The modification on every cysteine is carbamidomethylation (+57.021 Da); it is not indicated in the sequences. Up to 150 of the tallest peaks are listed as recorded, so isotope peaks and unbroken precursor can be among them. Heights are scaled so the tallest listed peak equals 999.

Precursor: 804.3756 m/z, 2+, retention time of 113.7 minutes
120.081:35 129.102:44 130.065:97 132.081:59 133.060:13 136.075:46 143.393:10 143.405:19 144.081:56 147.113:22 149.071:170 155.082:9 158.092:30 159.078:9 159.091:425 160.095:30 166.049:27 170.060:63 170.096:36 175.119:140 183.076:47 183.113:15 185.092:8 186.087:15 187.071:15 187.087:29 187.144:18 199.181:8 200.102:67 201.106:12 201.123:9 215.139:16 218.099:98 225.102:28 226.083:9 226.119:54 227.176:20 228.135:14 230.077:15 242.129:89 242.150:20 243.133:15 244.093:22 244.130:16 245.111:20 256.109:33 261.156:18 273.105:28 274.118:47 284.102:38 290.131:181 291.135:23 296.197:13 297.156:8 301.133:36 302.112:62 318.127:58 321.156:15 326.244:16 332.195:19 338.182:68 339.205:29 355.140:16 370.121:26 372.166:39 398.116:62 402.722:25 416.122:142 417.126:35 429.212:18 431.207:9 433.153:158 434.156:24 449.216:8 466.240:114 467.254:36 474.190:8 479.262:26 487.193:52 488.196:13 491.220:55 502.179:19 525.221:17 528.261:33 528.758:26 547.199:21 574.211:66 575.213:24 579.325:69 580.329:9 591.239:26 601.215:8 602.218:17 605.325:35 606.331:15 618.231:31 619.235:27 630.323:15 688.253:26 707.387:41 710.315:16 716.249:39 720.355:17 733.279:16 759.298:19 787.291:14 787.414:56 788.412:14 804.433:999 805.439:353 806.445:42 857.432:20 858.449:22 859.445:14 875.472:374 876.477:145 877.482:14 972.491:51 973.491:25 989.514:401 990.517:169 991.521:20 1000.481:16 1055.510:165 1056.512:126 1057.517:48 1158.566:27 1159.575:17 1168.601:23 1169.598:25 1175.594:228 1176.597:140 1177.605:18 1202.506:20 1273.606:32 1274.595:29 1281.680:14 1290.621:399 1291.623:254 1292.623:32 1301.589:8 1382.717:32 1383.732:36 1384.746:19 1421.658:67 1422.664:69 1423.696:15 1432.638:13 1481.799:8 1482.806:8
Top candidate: WMDWNAPQIQYR
P(correct): 0.99
Other candidates: none
Chemical formula: C74H102N20O19S
Calculated mass: 1606.7351 Da
Matched intensity: 51%
Bonds covered: 11 of 11
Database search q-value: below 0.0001
From protein: Neural cell adhesion molecule L1 (L1cam, P11627)
Location: 739-750
Taxon: Mus musculus
Neutral mass: 1606.737 Da
Stretches of unproven order: none
Peak identities:
imm Y 136.075
y1-NH3 158.092
imm W 159.091
imm W isotope 160.095
y1 175.119
internal NA 186.087
internal PQ 226.119
internal QI 242.150
internal DW-CO 274.118
a2 290.131
a2 isotope 291.135
internal APQ 297.156
internal DW 302.112
b2 318.127
y2-NH3 321.156
y2 338.182
internal PQI 339.205
internal WNA 372.166
y6++ 402.722
b3 433.153
b3 isotope 434.156
y3-NH3 449.216
y3 466.240
internal DWNA 487.193
internal DWNA isotope 488.196
internal MDWN 547.199
y4 579.325
y4 isotope 580.329
internal PQIQY 630.323
y5 707.387
b5-NH3 716.249
b5 733.279
b6-NH3 787.291
y6-NH3 787.414
y6-NH3 isotope 788.412
y7-NH3 858.449
y7-NH3 isotope 859.445
y7 875.472
y7 isotope 876.477
y7 2nd isotope 877.482
y8-NH3 972.491
y8-NH3 isotope 973.491
y8 989.514
y8 isotope 990.517
y8 2nd isotope 991.521
y9-NH3 1158.566
y9-NH3 isotope 1159.575
y9 1175.594
y9 isotope 1176.597
y9 2nd isotope 1177.605
y10 1290.621
y10 isotope 1291.623
y10 2nd isotope 1292.623
y11 1421.658
y11 isotope 1422.664
Likely interfering peptide: AQWGENLQVTLIPTHDTEVTR (3+), giving b2 200.102, y5 605.325, y6 720.355, y9 1055.510, y10 1168.601, y11 1281.680, y12 1382.717, y13 1481.799

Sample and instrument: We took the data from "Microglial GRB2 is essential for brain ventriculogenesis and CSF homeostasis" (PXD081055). Taxonomy: Mus musculus. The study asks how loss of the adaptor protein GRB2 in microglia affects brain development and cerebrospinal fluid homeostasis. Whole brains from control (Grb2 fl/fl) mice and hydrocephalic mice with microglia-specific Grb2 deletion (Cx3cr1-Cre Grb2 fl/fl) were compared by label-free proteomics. Recorded for this sample: material: whole brain; genotype: wild type (Grb2 fl/fl control). Proteins were proteolysed with trypsin. Peptides were fragmented with HCD and the spectra were recorded on Q Exactive Plus.